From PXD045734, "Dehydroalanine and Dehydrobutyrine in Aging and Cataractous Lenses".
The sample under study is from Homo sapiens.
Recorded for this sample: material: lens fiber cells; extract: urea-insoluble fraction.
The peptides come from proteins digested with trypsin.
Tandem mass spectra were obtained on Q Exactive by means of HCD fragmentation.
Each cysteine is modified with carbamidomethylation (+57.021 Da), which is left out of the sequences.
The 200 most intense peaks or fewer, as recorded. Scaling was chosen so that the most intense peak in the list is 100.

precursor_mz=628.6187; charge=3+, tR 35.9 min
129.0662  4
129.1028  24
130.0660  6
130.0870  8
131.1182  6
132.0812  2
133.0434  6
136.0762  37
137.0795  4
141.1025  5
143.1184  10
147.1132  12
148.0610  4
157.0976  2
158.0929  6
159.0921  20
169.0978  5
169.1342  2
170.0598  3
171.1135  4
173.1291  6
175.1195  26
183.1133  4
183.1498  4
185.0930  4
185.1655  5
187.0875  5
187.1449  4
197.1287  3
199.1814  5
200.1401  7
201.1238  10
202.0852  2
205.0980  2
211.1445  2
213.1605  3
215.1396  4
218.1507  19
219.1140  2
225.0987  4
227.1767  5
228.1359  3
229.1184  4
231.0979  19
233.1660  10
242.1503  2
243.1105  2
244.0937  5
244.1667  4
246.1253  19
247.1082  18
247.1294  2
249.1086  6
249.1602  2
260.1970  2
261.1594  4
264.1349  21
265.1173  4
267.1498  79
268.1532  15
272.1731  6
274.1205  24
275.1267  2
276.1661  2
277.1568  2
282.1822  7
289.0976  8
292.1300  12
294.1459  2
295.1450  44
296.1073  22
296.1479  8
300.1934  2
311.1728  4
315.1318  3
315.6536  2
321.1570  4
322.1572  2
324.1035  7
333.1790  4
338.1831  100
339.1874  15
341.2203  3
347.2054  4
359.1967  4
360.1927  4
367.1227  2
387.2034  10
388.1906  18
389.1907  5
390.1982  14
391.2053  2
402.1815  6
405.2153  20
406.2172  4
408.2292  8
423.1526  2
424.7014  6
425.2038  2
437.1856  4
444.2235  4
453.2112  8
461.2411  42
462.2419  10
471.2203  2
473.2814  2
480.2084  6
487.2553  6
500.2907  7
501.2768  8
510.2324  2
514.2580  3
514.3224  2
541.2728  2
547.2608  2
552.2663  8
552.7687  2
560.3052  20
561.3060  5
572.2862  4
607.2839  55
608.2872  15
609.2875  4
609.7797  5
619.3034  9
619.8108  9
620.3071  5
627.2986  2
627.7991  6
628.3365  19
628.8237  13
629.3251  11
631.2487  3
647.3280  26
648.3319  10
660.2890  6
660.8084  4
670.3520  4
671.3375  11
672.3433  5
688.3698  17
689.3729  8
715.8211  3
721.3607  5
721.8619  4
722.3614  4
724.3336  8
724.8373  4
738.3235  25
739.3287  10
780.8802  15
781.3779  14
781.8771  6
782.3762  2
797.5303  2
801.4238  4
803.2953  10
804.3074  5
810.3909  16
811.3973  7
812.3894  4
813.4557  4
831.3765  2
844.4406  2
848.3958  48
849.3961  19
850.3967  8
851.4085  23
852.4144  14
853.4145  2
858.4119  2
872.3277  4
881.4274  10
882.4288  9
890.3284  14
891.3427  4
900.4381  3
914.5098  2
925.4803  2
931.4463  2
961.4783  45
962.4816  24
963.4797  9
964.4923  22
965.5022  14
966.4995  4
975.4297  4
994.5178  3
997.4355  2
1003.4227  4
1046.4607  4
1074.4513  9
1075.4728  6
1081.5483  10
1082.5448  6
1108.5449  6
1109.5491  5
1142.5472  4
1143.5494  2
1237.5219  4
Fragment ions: y4 = 461.24; immonium Y = 136.08; y5 = 647.33; y1 = 175.12; a2 = 296.11; internal YLQ = 405.22; immonium W = 159.09; y6 = 810.39; y13^2+ = 780.88; b7 = 890.33; y13^2+ isotope = 781.38; y9 = 1081.55; y4 isotope = 462.24; y7 = 881.43; b6 = 803.30; y5 isotope = 648.33; b9 = 1074.45; y7 isotope = 882.43; y12^2+ = 724.33; y6 isotope = 811.40; b2 = 324.10; y9 isotope = 1082.54; y1-NH3 = 158.09; a1 = 133.04; y13^2+ 2nd isotope = 781.88; internal LQTD(+21.98) = 480.21; y10^2+ = 609.78; y3 = 347.21; a9 = 1046.46; internal YLQ isotope = 406.22; b8 = 1003.42; y4-NH3 = 444.22; b7-H2O = 872.33; b10 = 1237.52; b3 = 437.19; y12^2+ isotope = 724.84; immonium Y isotope = 137.08; a8 = 975.43; y8 = 994.52; y12-NH3^2+ = 715.82; y2 = 276.17; internal QTD(+21.98) = 367.12; y9^2+ = 541.27; y13^2+ 3rd isotope = 782.38; y5-NH3^2+ = 315.65
Potential peptides:
- CYLQTDSIAYWNATR and a sodium ion in place of a proton (+21.982 Da), position not fixed by the fragments (confidence 90%)
Species: Homo sapiens
Neutral mass: 1882.834 Da